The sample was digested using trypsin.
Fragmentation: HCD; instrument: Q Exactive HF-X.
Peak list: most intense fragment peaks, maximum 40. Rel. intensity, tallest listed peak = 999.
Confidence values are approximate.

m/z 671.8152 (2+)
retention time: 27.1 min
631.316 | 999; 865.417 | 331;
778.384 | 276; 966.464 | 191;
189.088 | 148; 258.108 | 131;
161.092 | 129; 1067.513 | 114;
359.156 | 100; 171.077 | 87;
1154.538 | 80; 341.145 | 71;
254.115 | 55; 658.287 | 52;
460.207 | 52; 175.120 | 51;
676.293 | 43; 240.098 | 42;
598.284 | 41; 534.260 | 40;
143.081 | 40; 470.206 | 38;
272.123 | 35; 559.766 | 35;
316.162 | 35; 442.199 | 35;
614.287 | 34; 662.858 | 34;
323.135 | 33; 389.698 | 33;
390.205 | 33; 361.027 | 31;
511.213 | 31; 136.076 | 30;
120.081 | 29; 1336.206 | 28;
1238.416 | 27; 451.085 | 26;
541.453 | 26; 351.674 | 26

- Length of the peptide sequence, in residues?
  It contains 13 residues.

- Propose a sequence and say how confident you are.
  TSSTTSFPGSSQR (high, 99%)

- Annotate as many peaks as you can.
  631.316 = y6, 865.417 = y8, 778.384 = y7, 966.464 = y9, 189.088 = b2, 258.108 = b3-H2O, 161.092 = a2, 1067.513 = y10, 359.156 = b4-H2O, 171.077 = b2-H2O, 1154.538 = y11, 460.207 = b5-H2O, 175.120 = y1, 534.260 = y5, 316.162 = y6^2, 614.287 = y6-NH3, 389.698 = y7^2, 390.205 = y3, 120.081 = immonium F

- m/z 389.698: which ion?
  The peak at m/z 389.698 is y7^2: the last 7 residues (FPGSSQR), charge 2+.